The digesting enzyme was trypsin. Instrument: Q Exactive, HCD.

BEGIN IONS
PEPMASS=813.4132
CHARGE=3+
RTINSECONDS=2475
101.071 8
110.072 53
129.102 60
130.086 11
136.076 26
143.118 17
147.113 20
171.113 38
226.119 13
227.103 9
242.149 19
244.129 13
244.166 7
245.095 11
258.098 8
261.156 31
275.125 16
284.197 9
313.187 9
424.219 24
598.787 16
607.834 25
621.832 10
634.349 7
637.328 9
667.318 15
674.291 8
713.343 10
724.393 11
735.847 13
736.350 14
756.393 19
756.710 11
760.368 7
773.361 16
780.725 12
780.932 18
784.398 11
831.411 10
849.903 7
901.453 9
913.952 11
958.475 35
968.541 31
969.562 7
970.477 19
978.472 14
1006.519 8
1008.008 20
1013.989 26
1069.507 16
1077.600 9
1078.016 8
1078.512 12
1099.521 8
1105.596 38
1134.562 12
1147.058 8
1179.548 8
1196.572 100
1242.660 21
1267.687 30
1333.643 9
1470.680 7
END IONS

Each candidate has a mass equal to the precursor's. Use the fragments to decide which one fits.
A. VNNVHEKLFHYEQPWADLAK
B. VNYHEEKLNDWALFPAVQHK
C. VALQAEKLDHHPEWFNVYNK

Answer: C
The matched b and y ions number 2 for A, 3 for B and 27 for C.

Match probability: 0.99
Peak labels: 101.071 (immonium Q), 110.072 (immonium H), 129.102 (y1-18), 130.086 (y1-17), 136.076 (immonium Y), 143.118 (a2), 147.113 (y1), 171.113 (b2), 227.103 (int(PE)), 242.149 (int(LQ)), 244.129 (y2-17), 261.156 (y2), 275.125 (int(HH)), 284.197 (b3), 313.187 (int(ALQ)), 424.219 (y3), 598.787 (y9^2), 621.832 (b11^2), 637.328 (y5), 667.318 (y10^2), 674.291 (int(PEWFN)), 735.847 (y11^2), 736.350 (y11^2 M+1), 756.710 (y18^3), 773.361 (int(PEWFNV)), 784.398 (y6), 849.903 (y13^2), 901.453 (b15^2), 913.952 (y14^2), 958.475 (b16^2), 968.541 (b9), 970.477 (y7), 978.472 (y15^2), 1008.008 (b17^2), 1013.989 (y16^2), 1069.507 (y17-17^2), 1077.600 (a10), 1078.016 (y17^2), 1078.512 (y17^2 M+1), 1099.521 (y8), 1105.596 (b10), 1134.562 (y18^2), 1179.548 (y9-17), 1196.572 (y9), 1242.660 (b11), 1470.680 (y11)